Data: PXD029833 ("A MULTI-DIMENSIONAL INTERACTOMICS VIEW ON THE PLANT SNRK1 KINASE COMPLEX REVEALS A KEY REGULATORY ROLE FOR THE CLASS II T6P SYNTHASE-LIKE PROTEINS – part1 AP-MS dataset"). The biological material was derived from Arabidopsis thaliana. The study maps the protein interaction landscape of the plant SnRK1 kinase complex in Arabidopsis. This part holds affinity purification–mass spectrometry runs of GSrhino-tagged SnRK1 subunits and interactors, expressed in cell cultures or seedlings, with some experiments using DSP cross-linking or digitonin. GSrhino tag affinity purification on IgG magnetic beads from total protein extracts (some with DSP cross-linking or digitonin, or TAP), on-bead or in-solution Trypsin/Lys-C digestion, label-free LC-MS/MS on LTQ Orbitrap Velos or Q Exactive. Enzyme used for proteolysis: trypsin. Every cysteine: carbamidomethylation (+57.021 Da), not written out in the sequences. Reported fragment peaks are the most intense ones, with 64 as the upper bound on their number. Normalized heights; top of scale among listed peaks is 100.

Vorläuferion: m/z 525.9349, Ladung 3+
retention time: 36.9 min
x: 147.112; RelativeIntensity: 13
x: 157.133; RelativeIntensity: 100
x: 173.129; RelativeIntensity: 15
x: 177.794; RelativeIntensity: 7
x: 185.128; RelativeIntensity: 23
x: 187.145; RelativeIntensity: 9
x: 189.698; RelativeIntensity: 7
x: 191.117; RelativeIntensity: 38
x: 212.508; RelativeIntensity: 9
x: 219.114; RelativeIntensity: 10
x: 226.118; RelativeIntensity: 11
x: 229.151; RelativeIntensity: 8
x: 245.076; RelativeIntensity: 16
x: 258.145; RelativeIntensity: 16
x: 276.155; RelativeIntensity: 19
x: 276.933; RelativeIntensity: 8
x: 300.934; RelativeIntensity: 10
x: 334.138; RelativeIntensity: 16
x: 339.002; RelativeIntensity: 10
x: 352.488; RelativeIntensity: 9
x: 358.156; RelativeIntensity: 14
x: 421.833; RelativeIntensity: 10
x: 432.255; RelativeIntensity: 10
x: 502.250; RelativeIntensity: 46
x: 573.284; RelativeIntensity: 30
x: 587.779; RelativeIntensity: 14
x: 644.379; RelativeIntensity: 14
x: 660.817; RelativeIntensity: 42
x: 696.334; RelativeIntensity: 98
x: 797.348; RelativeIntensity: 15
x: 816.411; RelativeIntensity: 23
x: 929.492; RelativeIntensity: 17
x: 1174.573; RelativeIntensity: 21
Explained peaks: 147.11 -> y1, 276.16 -> y2, 502.25 -> y4, 573.28 -> y5, 816.41 -> y7, 929.49 -> y8, 660.82 -> y11^2, 696.33 -> y12^2, 185.13 -> b2, 258.15 -> y2-18, 157.13 -> a2, 191.12 -> AF-28 internal, 219.11 -> AF internal, 245.08 -> DE internal, 334.14 -> AFD internal
Leading candidate: AIAFDEIDKAPEEK - 99%
Formula: C70H110N16O25; Monoisotopic mass: 1574.7828 Da; Precursor mass error: +0.0 ppm; Cleavages seen: 8 of 13; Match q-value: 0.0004; Observed mass: 1574.783 Da; Order not shown by the fragments: A1-I2, F4-E6, D8-K9, P11-E12